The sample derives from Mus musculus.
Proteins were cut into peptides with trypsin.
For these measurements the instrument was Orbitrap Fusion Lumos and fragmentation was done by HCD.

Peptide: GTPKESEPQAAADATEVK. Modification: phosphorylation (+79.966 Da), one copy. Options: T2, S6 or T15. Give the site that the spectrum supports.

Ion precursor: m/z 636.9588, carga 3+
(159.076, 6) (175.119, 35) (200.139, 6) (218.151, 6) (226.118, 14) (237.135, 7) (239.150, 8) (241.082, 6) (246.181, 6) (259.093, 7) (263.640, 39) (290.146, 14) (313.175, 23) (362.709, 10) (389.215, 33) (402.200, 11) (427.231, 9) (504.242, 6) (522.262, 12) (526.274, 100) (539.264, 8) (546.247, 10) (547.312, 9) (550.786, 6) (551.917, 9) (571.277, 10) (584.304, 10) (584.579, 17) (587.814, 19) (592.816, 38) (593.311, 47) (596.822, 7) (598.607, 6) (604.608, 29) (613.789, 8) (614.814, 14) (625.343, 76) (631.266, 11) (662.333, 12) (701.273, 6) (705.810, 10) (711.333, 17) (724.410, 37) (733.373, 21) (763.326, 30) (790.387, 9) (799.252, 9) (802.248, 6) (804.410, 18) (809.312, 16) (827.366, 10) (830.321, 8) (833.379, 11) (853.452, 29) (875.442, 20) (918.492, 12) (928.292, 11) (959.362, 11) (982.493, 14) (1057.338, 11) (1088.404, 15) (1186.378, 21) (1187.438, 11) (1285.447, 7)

Agreement with b2 at 159.076, y14 2+ at 763.326 and y15 2+ at 827.366 is found for S6 but not for T2. The assignment to S6 agrees with y7 at 733.373, y8 at 804.410 and y9 at 875.442, while the assignment to T15 does not. Localized to S6: GTPKES(ph)EPQAAADATEVK.

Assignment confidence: probable
Assignments: b2 159.076; y2 246.181; b10-H3PO4 2+ 504.242; y5 547.312; y11 2+ 550.786; y15 3+ 551.917; y6 662.333; b7-H3PO4 711.333; y7 733.373; y14 2+ 763.326; y8 804.410; b7 809.312; y15 2+ 827.366; y9 875.442